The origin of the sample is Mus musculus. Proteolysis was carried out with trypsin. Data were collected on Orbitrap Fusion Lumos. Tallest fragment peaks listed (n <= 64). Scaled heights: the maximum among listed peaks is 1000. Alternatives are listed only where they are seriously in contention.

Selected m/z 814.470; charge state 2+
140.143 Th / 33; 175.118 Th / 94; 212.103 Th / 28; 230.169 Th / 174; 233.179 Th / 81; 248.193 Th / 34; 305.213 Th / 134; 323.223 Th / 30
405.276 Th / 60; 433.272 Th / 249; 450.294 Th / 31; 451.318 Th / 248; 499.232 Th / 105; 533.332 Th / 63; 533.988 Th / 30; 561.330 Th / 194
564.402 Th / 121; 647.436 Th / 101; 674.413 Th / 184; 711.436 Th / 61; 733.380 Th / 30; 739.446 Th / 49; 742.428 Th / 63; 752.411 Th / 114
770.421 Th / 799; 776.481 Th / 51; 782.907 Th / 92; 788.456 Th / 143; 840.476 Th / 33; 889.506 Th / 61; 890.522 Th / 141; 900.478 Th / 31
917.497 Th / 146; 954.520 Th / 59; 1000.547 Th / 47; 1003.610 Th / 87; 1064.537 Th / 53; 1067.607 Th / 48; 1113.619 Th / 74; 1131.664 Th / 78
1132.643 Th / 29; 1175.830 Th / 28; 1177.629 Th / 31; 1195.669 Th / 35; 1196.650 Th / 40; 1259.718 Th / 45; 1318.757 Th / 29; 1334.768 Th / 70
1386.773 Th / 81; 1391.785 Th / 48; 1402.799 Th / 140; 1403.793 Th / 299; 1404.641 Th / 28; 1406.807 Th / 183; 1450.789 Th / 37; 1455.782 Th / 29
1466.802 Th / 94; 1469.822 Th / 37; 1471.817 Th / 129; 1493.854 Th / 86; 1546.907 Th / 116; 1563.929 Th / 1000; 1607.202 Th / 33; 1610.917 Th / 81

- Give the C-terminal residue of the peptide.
  Lysine, written K.

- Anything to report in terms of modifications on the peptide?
  Yes. On the peptide: a TMTpro tag on the N-terminus, oxidation on M6 and a TMTpro tag on K8.

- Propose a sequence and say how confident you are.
  - [TMTpro]-QQLNEM[Oxidation]LK[TMTpro] [very strong, 99%]

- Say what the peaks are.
  whole tag = 305.213 | a1 = 405.276 | b1 = 433.272 | y1 = 451.318 | a2 = 533.332 | b2 = 561.330 | y2 = 564.402 | y3-CH4SO = 647.436 | b3 = 674.413 | y3 = 711.436 | y4-CH4SO = 776.481 | b4 = 788.456 | y4 = 840.476 | a5 = 889.506 | y5-CH4SO = 890.522 | b5-NH3 = 900.478 | b5 = 917.497 | y5 = 954.520 | y6-CH4SO = 1003.610 | b6 = 1064.537 | y6 = 1067.607 | b7-CH4SO = 1113.619 | y7-CH4SO = 1131.664 | y7 = 1195.669

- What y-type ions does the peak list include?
  y1, y2, y3, y4, y5, y6 and y7.

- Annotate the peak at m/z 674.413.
  Assignment for m/z 674.413: b3, i.e. the first 3 residues (QQL), charge 1+.